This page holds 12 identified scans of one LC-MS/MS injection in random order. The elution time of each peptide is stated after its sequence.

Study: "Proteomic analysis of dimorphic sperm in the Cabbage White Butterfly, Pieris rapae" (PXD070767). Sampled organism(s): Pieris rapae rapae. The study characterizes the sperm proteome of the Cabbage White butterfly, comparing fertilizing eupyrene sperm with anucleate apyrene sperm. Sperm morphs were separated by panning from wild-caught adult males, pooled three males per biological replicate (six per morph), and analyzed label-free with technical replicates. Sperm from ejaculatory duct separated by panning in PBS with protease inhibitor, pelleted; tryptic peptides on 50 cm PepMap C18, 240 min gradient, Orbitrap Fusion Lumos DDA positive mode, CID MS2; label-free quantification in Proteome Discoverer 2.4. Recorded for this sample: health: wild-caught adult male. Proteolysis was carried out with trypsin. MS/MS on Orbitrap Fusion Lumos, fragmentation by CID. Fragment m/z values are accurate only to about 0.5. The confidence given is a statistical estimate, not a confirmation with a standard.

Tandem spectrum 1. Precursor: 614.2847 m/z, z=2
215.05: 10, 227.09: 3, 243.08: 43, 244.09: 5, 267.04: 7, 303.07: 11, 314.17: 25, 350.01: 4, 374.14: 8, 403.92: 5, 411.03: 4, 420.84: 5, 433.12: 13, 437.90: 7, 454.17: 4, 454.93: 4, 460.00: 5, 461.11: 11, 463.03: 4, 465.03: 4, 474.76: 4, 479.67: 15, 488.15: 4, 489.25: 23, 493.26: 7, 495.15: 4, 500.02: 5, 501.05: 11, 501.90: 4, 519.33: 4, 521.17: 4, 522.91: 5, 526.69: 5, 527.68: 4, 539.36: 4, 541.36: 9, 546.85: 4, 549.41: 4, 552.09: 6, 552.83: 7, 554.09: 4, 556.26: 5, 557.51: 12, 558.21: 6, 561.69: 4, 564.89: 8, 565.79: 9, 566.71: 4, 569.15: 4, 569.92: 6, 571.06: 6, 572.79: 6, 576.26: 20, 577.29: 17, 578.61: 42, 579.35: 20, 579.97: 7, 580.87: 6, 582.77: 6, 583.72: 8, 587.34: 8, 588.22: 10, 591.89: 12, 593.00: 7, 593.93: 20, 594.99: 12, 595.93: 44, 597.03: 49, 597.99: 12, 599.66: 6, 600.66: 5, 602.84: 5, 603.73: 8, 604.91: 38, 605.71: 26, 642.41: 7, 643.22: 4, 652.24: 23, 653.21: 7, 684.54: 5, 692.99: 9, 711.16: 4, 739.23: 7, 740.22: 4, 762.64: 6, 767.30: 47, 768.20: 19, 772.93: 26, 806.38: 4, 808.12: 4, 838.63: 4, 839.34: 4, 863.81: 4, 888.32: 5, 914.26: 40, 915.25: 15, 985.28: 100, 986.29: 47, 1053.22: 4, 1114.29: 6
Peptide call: IEAFDYDAQR - 99%
Peak annotations:
mz,ion
985.28,y8
986.29,y8 13C
767.30,y6
243.08,b2
914.26,y7
604.91,p-H2O++
314.17,b3
489.25,y4
652.24,y5
576.26,b5
768.20,y6 13C
915.25,y7 13C
433.12,a4
461.11,b4
303.07,y2
215.05,a2
374.14,y3
739.23,b6
653.21,y5 13C
558.21,b5-H2O
740.22,b6 13C
tR = 55.8 min

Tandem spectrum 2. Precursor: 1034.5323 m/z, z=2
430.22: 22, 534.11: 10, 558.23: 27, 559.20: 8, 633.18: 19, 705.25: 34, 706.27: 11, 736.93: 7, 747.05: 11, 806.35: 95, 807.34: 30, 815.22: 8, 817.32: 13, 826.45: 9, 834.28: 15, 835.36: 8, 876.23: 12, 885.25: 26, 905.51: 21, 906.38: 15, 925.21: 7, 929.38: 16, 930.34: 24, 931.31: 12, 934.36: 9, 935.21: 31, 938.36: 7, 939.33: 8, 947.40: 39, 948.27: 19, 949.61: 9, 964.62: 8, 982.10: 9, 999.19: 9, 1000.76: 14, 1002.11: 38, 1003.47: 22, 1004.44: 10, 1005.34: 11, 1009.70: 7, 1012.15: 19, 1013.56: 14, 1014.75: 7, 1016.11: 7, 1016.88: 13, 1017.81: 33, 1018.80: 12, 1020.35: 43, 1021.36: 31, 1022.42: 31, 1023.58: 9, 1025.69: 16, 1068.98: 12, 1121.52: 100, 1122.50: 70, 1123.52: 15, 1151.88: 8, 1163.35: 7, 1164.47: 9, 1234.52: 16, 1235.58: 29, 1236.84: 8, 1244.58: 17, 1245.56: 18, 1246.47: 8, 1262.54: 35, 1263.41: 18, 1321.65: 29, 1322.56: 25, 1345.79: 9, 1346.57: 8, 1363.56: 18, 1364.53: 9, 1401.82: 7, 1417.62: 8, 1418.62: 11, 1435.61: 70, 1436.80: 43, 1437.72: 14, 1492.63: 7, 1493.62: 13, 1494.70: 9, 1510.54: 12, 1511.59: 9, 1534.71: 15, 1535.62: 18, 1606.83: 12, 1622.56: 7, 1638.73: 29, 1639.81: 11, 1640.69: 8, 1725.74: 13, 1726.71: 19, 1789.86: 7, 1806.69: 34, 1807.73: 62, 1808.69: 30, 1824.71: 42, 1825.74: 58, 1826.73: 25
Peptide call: GIEYAVNSITDVTFQSVPK - 99%
Peak annotations:
mz,ion
1121.52,y10
806.35,y7
1122.50,y10 13C
1435.61,y13
1020.35,y9
1436.80,y13 13C
1824.71,b17
947.40,b9
1262.54,b12
705.25,y6
1021.36,y9 13C
807.34,y7 13C
1638.73,b15
1321.65,y12
558.23,y5
1322.56,y12 13C
930.34,b9-NH3
430.22,y4
1003.47,y9-NH3
905.51,y8
633.18,b6
948.27,b9 13C
1363.56,b13
1263.41,b12 13C
1245.56,b12-NH3
1244.58,b12-H2O
1234.52,y11
929.38,b9-H2O
1025.69,p-H2O++
906.38,y8 13C
1534.71,y14
834.28,b8
1493.62,b14-NH3
1725.74,b16
817.32,b8-NH3
1510.54,b14
931.31,b9-NH3 13C
706.27,y6 13C
1639.81,b15 13C
1418.62,y13-NH3
534.11,b5
1004.44,y9-NH3 13C
1494.70,b14-NH3 13C
1364.53,b13 13C
949.61,y17++
1511.59,b14 13C
1246.47,b12-NH3 13C
559.20,y5 13C
1417.62,y13-H2O
835.36,b8 13C
1492.63,b14-H2O
1163.35,b11
tR = 91.7 min

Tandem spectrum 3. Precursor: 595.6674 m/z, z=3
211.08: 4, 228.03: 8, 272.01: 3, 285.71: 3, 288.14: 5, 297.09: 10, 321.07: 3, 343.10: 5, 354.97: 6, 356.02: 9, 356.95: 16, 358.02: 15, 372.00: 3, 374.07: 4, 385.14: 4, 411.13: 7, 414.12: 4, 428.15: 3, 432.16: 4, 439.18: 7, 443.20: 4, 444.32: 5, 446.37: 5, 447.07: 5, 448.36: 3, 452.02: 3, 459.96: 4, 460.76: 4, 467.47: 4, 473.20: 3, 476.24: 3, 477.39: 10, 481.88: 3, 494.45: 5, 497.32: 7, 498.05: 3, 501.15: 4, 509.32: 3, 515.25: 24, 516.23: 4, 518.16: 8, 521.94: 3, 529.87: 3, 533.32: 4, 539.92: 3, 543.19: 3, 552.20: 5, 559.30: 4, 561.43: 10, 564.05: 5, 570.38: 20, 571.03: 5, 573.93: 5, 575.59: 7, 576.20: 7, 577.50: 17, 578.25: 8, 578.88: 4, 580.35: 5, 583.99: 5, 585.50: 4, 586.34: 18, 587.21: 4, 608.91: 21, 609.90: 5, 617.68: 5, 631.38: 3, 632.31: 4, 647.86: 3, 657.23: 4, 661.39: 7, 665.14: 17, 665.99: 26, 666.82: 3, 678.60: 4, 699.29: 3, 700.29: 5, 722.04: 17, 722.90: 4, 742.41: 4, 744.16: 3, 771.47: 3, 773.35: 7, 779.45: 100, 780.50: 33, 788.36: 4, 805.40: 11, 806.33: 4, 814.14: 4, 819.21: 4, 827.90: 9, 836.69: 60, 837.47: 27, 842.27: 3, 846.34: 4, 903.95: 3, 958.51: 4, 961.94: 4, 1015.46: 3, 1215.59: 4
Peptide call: INDLLELFKEPLNAR - 99%
Peak annotations:
mz,ion
779.45,y13++
836.69,y14++
570.38,y5
722.04,y12++
228.03,b2 or y2-H2O
1215.59,b10
958.51,b8
tR = 97.4 min

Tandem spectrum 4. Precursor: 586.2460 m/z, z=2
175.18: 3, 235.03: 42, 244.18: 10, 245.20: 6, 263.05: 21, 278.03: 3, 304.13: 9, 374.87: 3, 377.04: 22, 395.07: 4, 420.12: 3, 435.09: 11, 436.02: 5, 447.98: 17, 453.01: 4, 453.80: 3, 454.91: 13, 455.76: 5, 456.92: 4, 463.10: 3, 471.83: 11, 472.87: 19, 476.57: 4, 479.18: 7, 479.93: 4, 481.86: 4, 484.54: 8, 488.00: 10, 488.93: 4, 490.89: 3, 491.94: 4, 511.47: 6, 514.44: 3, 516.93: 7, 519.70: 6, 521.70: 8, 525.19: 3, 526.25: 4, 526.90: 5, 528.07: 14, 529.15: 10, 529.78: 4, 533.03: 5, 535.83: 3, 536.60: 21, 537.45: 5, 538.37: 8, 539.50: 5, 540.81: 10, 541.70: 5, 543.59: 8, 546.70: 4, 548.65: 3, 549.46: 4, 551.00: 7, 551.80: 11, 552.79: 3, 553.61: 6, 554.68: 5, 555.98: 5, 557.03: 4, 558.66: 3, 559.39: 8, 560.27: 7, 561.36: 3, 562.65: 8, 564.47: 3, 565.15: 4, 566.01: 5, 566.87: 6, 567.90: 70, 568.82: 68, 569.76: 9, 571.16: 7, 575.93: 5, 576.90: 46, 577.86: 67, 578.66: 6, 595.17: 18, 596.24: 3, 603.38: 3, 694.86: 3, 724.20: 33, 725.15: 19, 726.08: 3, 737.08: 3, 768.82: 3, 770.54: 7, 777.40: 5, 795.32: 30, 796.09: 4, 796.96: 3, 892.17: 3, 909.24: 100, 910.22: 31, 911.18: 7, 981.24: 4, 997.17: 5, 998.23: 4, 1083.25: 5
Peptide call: VYNAEC(+57.02)MER - 99%
Peak annotations:
mz,ion
909.24,y7
576.90,p-H2O++
235.03,a2
724.20,y5
910.22,y7 13C
795.32,y6
377.04,b3
263.05,b2
536.60,y8++
725.15,y5 13C
595.17,y4
447.98,b4
435.09,y3
304.13,y2
596.24,y4 13C
tR = 39.3 min

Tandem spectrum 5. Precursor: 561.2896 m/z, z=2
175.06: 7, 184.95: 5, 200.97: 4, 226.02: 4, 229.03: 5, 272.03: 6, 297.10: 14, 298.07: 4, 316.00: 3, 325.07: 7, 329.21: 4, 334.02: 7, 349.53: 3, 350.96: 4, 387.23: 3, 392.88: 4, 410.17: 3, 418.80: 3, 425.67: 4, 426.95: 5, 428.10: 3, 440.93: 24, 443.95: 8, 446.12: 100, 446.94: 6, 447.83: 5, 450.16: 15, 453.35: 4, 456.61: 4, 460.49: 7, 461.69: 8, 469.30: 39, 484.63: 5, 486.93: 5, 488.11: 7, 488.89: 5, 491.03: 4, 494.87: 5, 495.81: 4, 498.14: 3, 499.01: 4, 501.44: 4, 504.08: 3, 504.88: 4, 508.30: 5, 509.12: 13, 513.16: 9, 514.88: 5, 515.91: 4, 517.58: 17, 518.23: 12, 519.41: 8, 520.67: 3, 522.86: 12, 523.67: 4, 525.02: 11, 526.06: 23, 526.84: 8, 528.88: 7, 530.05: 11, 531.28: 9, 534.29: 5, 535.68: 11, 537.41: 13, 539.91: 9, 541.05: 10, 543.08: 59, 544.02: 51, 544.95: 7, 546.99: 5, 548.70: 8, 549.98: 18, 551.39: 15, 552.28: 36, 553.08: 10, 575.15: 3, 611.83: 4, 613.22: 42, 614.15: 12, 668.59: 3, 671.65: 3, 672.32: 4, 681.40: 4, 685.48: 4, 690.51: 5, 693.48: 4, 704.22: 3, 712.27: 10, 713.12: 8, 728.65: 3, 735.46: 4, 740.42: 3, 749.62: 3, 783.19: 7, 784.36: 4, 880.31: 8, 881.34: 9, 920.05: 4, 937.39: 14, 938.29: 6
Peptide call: SPGPAVYFQR - 99%
Peak annotations:
mz,ion
613.22,y4
469.30,y8++
552.28,p-H2O++
440.93,y7++
450.16,y3
937.39,y8
509.12,b6
614.15,y4 13C
518.23,y9++
712.27,y5
880.31,y7
175.06,y1
938.29,y8 13C
184.95,b2
672.32,b7
410.17,b5
tR = 56.1 min

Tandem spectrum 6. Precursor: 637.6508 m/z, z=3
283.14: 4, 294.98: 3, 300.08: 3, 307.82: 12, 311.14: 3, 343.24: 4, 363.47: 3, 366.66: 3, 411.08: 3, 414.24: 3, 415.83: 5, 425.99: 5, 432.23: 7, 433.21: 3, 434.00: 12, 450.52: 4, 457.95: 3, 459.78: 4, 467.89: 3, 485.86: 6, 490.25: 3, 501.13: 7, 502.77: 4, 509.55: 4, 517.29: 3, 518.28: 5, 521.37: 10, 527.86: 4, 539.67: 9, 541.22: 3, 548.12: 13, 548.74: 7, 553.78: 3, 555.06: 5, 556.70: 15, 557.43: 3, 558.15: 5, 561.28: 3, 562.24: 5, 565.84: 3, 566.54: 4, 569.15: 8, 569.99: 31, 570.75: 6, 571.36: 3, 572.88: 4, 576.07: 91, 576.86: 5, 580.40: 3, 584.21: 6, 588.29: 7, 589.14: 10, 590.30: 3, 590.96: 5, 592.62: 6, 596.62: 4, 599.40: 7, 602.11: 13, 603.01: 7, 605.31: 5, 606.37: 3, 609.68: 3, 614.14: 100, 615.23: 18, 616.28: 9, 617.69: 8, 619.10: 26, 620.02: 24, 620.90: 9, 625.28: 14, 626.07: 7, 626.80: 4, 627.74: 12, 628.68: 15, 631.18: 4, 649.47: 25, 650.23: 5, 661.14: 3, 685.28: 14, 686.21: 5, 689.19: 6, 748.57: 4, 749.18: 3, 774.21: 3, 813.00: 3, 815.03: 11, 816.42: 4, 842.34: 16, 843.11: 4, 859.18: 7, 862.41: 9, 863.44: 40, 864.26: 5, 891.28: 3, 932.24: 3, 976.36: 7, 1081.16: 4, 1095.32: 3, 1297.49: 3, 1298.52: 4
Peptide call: ANPPKEPPTYMAPVENR - 99%
Peak annotations:
mz,ion
576.07,y15+++
863.44,y15++
569.99,y15-H2O+++
649.47,b12++
685.28,y6
548.12,b10++
307.82,y5++
815.03,y14++
589.14,y10++
539.67,b10-H2O++ or b10-NH3++
686.21,y6 13C
816.42,y7
283.14,b3
517.29,y4
1297.49,b12
tR = 48.9 min

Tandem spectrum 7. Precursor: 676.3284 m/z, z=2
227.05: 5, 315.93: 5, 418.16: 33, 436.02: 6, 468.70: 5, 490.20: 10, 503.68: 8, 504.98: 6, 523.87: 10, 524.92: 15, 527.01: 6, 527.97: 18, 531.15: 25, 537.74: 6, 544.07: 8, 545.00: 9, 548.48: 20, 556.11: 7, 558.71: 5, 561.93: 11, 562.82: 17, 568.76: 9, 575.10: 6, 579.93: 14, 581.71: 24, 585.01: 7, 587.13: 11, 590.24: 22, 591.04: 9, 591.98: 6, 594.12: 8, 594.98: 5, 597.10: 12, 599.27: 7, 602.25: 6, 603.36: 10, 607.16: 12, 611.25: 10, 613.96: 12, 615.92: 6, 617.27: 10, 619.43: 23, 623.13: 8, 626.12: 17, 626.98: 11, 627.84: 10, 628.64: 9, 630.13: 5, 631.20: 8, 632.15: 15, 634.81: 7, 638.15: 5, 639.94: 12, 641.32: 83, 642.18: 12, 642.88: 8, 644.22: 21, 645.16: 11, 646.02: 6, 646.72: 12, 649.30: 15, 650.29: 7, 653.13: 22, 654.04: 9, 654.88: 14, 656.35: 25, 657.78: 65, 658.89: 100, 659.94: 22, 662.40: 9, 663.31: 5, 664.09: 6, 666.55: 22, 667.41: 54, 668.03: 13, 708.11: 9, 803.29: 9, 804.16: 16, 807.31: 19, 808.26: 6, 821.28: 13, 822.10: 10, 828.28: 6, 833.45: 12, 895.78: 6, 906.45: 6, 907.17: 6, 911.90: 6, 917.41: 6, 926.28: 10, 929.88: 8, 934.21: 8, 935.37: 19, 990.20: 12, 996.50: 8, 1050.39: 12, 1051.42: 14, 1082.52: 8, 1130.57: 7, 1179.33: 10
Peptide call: TAEDQYLINER - 99%
Peak annotations:
mz,ion
667.41,p-H2O++
418.16,y3
531.15,y4
590.24,y9++
644.22,y5
935.37,y7
807.31,y6
821.28,b7
1050.39,y8
645.16,y5 13C
1179.33,y9
803.29,b7-H2O
708.11,b6
934.21,b8
527.01,b5-H2O
808.26,y6 13C
tR = 52.6 min

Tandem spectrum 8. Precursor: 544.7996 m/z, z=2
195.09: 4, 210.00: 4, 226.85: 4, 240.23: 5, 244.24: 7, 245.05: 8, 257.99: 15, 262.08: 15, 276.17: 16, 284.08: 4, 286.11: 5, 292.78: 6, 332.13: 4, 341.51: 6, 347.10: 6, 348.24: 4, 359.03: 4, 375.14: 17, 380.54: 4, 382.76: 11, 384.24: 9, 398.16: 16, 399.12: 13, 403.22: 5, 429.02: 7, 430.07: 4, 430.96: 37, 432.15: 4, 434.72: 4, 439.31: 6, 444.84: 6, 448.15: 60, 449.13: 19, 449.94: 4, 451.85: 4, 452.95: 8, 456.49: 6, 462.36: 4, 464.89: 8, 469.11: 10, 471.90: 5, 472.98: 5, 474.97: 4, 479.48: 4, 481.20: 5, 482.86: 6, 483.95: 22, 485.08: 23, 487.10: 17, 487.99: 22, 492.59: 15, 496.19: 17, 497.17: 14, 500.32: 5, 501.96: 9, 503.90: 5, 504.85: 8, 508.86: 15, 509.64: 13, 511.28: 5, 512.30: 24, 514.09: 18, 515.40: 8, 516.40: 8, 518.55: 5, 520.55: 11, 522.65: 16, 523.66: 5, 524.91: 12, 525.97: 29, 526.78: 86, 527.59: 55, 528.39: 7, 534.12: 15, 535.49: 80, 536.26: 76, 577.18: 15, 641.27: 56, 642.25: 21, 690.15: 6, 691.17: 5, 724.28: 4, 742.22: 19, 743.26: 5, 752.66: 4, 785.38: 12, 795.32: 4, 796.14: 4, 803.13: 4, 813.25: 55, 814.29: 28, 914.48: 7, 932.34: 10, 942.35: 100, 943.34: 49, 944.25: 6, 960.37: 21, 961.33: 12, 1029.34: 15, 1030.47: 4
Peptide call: REILETAEK - 99%
Peak annotations:
mz,ion
942.35,b8
535.49,p-H2O++
448.15,y4
641.27,b5
813.25,b7
943.34,b8 13C
814.29,b7 13C
512.30,b4
642.25,b5 13C
449.13,y4 13C
742.22,b6
276.17,y2
257.99,a2 or y2-H2O
577.18,y5
785.38,y7-H2O or a7
932.34,y8
347.10,y3
690.15,y6
286.11,b2
743.26,b6 13C
724.28,b6-H2O
795.32,b7-H2O
tR = 32.7 min

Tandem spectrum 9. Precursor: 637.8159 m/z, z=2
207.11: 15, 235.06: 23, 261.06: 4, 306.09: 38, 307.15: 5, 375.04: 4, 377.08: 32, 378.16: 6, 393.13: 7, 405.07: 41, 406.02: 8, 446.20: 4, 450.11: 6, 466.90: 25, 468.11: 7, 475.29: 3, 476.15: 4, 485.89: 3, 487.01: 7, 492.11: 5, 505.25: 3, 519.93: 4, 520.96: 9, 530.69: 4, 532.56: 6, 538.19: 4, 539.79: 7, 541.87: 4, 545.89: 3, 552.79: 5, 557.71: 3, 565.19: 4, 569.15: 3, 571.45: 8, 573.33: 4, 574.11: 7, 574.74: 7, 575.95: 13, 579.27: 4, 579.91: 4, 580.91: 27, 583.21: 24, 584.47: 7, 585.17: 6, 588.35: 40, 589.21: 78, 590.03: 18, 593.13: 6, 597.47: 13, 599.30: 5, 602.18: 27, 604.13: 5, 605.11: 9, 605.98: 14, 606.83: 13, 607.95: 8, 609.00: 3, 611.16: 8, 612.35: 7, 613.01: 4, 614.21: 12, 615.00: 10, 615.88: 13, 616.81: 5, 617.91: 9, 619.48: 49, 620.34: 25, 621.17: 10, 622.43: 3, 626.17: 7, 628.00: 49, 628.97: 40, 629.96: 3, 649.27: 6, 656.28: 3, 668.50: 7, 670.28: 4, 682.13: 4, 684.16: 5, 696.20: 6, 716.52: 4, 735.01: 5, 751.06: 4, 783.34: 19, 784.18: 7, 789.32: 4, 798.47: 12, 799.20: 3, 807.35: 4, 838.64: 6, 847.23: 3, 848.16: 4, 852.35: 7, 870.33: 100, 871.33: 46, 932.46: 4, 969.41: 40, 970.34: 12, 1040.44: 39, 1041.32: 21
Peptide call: YAAVSSLDGTYK - 99%
Peak annotations:
mz,ion
870.33,y8
871.33,y8 13C
405.07,b4
969.41,y9
1040.44,y10
306.09,b3
583.21,y5
235.06,b2
1041.32,y10 13C
783.34,y7
207.11,a2
970.34,y9 13C
520.96,y10++
406.02,b4 13C
852.35,y8-H2O
393.13,y3-H2O
784.18,y7 13C
696.20,y6
492.11,b5
579.27,b6
565.19,y5-H2O
807.35,b8
789.32,b8-H2O
tR = 52.9 min

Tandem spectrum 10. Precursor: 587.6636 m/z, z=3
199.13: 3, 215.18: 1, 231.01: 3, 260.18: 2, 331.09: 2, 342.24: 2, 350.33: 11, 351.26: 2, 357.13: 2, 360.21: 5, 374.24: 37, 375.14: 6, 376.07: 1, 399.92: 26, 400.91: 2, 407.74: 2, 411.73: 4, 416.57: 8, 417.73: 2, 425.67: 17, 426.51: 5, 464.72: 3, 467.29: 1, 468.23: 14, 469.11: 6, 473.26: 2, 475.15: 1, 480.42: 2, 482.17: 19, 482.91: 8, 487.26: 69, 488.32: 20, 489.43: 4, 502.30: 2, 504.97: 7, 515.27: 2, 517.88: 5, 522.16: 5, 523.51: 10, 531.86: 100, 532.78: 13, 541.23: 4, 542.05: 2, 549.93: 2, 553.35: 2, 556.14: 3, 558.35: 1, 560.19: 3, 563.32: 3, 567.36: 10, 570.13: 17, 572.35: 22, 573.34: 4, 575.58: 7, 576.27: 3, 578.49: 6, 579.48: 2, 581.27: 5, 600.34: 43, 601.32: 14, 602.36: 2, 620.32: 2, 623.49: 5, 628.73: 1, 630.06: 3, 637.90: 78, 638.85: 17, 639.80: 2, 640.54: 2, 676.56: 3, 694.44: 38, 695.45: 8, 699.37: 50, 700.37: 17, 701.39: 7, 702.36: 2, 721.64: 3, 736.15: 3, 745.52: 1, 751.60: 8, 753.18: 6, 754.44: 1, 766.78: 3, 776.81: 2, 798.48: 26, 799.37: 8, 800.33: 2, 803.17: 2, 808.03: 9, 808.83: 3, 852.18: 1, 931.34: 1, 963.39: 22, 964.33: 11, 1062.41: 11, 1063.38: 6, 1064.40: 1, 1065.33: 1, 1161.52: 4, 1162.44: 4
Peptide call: DDYKGSSPIVVLLNLK - 99%
Peak annotations:
mz,ion
531.86,b10++
637.90,b12++
487.26,y4
699.37,y6
600.34,y5
694.44,b13++
374.24,y3
798.48,y7
399.92,y7++
572.35,b11-H2O++
963.39,b9
488.32,y4 13C
482.17,b9++
425.67,b8++
700.37,y6 13C
601.32,y5 13C
964.33,b9 13C
1062.41,b10
350.33,y6++
808.03,b15++
799.37,y7 13C
751.60,b14++
753.18,b7
1063.38,b10 13C
375.14,y3 13C
581.27,b11++
522.16,b4
1161.52,b11
231.01,b2
357.13,y3-NH3
620.32,y12++
tR = 98.0 min

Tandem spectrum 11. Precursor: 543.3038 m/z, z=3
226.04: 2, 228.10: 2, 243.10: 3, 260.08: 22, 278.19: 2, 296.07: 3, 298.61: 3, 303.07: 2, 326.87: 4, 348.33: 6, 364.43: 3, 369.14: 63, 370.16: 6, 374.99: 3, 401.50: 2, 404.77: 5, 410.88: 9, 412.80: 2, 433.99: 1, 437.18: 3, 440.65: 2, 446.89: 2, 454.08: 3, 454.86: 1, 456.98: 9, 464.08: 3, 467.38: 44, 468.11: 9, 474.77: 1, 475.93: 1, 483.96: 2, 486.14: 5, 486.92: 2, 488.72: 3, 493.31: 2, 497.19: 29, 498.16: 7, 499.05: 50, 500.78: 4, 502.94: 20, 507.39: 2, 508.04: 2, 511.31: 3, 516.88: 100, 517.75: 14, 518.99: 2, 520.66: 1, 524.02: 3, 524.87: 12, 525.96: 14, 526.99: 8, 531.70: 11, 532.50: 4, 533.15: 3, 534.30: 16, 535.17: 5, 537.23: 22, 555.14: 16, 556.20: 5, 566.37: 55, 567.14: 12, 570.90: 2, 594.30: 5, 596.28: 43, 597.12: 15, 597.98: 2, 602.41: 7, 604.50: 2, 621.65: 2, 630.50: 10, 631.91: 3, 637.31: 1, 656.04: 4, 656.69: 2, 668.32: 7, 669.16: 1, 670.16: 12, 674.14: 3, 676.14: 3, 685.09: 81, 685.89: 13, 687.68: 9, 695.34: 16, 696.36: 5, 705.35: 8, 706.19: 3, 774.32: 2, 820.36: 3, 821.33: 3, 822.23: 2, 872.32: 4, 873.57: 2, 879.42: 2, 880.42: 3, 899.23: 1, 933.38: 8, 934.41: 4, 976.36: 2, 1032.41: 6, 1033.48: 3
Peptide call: VC(+57.02)PPTPPALVVQPPR - 99%
Peak annotations:
mz,ion
516.88,b10++
685.09,y13++
369.14,y3
566.37,b11++
467.38,b9++
596.28,y5
497.19,y4
260.08,b2
555.14,b5
695.34,y6
597.12,y5 13C
630.50,b12++
410.88,b8++
933.38,b9
498.16,y4 13C
1032.41,b10
370.16,y3 13C
404.77,y7++
556.20,b5 13C
696.36,y6 13C
934.41,b9 13C
488.72,y9++
820.36,b8
454.08,b4
1033.48,b10 13C
879.42,y8
tR = 70.4 min

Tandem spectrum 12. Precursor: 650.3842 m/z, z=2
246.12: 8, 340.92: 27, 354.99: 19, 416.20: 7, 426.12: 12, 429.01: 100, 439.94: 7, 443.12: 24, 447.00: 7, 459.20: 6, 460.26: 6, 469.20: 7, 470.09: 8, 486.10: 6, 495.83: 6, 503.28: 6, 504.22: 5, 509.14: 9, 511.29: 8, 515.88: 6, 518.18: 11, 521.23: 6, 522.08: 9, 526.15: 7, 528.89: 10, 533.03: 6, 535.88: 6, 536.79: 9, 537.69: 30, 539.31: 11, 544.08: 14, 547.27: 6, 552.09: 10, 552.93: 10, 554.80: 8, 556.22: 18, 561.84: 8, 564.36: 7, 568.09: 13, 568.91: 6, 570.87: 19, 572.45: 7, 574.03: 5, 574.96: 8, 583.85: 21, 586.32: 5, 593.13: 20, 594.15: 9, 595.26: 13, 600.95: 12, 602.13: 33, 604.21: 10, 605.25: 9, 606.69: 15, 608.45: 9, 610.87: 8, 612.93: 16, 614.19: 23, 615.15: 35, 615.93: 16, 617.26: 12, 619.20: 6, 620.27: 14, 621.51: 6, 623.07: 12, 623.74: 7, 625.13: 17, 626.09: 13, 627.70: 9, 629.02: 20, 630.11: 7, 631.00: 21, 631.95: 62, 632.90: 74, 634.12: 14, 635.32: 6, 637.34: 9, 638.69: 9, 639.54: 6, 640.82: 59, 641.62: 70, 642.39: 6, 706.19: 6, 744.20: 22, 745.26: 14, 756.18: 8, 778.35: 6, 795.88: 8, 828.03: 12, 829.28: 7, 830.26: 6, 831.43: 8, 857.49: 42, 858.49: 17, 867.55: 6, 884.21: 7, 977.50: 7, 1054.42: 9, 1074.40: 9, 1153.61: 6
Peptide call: GGTNIISLQAVVK - 99%
Peak annotations:
mz,ion
429.01,y8++
641.62,p-H2O++
857.49,y8
443.12,b5
744.20,y7
556.22,b6
858.49,y8 13C
544.08,y5
745.26,y7 13C
426.12,b5-NH3
1054.42,b11
756.18,b8
246.12,y2
416.20,y4
1153.61,b12
tR = 71.8 min